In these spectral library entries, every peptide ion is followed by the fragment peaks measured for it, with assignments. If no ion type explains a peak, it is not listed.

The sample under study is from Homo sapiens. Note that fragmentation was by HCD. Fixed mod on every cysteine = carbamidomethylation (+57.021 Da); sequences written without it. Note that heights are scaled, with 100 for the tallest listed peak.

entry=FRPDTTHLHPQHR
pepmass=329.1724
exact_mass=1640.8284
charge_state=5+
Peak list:
Masse 110.071 Int. 93 (Imm-H)
Masse 112.087 Int. 16 (Imm-R-NH3)
Masse 120.081 Int. 100 (Imm-F)
Masse 175.119 Int. 50 (y1)
Masse 213.086 Int. 9 (internal PD)
Masse 223.155 Int. 12 (internal HL-CO)
Masse 251.150 Int. 19 (internal HL)
Masse 269.148 Int. 58 (y4^2)
Masse 287.150 Int. 54 (b2-NH3)
Masse 304.177 Int. 16 (b2)
Masse 312.177 Int. 33 (y2)
Masse 369.186 Int. 10 (b9^3)
Masse 423.212 Int. 9 (y3-NH3)
Masse 440.236 Int. 29 (y3)
Masse 462.751 Int. 7 (y7^2)
Masse 513.273 Int. 8 (y8^2)
Masse 537.288 Int. 48 (y4)
Masse 621.310 Int. 7 (y10^2)
Masse 674.344 Int. 21 (y5)
Masse 787.426 Int. 8 (y6)
$$$$
Probability correct: 0.99